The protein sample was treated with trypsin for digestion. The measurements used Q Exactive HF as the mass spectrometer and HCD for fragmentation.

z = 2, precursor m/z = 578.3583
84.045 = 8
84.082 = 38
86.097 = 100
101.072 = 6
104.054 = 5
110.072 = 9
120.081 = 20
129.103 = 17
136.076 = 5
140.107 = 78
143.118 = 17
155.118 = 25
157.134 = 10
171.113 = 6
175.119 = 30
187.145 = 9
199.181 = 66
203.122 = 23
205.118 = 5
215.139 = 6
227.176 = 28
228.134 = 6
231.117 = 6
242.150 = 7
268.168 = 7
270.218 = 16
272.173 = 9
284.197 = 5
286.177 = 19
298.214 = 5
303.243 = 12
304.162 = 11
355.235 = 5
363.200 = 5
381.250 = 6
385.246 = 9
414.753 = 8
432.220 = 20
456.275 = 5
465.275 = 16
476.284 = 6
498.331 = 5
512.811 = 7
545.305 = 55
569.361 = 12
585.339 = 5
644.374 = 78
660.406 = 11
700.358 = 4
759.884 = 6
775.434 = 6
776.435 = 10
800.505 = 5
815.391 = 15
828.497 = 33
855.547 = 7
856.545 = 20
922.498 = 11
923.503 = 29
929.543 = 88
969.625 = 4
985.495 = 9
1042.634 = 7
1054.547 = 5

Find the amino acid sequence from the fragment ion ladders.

From precursor m/z 578.3583 and charge 2+, the neutral mass comes to 1154.702 Da.

y series, C-terminal end first, starting from the mass of water plus a proton (19.018):
y1 175.119: +156.101 = R
y2 304.162: +129.043 = E
y3 432.220: +128.058 = Q
y4 545.305: +113.085 = L/I
y5 644.374: +99.069 = V
y? 828.497: +184.123 = tentatively A + L/I, order unknown
y? 929.543: +101.046 = T
y? 1042.634: +113.091 = L/I
MH+ - last y ion: 113.08 = L/I

These steps get as far as LLT[gap 184.123]VLQER, leaving the gaps open. Leu and Ile weigh the same, so both are written L.

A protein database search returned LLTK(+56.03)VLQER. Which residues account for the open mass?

The gap of 184.123 is K(+56.03), calculated 184.121.
The peptide's calculated mass is 1154.702 Da.

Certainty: fairly confident
Assigned peaks: imm(L/I) 86.097; y7 929.543; y5 644.374; a2 199.181; y4 545.305; y6 828.497; y1 175.119; b2 227.176; y3 432.220; TK(+56.03) internal 286.177; y7²⁺ 465.275; y2 304.162; LT-CO internal 187.145; TK(+56.03)V internal 385.246; y6²⁺ 414.753; imm(E-H2O) 84.045; y8-H2O²⁺ 512.811; TK(+56.03)-H2O internal 268.168; y8 1042.634; LQ internal 242.150; imm(Q) 101.072; LT internal 215.139; LTK(+56.03)V internal 498.331; y7-H2O²⁺ 456.275; K(+56.03)V internal 284.197